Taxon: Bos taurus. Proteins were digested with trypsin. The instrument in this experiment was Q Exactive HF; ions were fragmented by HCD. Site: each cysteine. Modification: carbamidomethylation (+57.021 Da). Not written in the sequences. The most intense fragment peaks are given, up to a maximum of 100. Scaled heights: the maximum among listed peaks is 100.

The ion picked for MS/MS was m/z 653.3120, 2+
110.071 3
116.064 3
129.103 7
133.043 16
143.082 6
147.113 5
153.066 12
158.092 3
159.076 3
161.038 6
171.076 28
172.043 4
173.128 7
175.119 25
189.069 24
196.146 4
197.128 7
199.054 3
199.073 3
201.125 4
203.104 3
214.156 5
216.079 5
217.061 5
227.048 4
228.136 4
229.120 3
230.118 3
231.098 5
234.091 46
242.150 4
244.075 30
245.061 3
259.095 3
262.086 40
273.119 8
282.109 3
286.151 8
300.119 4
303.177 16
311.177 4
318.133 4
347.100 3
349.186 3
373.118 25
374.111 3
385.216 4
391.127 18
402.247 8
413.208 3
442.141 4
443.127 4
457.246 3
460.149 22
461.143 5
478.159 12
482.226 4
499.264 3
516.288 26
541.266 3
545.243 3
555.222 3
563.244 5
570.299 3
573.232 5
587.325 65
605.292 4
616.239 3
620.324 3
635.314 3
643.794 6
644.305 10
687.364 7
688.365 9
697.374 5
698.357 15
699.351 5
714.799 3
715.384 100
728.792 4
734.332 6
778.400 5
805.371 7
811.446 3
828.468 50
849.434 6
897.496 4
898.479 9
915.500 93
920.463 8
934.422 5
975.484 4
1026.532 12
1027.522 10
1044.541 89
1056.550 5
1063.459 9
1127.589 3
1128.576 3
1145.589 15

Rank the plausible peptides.
CTESLQANVQR
Probability: 99%
Other possibilities: none close

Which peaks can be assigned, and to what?
  133.043 a1
  158.092 y1-NH3
  173.128 internal SL-CO
  175.119 y1
  201.125 internal SL
  203.104 internal TE-CO
  228.136 internal VQ
  231.098 internal TE
  234.091 a2
  244.075 b2-H2O
  262.086 b2
  286.151 y2-NH3
  303.177 y2
  373.118 b3-H2O
  385.216 y3-NH3
  391.127 b3
  402.247 y3
  460.149 b4-H2O
  478.159 b4
  499.264 y4-NH3
  516.288 y4
  570.299 y5-NH3
  573.232 b5-H2O
  587.325 y5
  644.305 parent-H2O^2
  698.357 y6-NH3
  715.384 y6
  811.446 y7-NH3
  828.468 y7
  897.496 y8-H2O
  898.479 y8-NH3
  915.500 y8
  1026.532 y9-H2O
  1027.522 y9-NH3
  1044.541 y9
  1127.589 y10-H2O
  1145.589 y10
Probably mixed in: QLEEAEEEATR (2+, m/z 652.80): b2 242.150, y5 605.292, y6 734.332, y7 805.371, y9 1063.459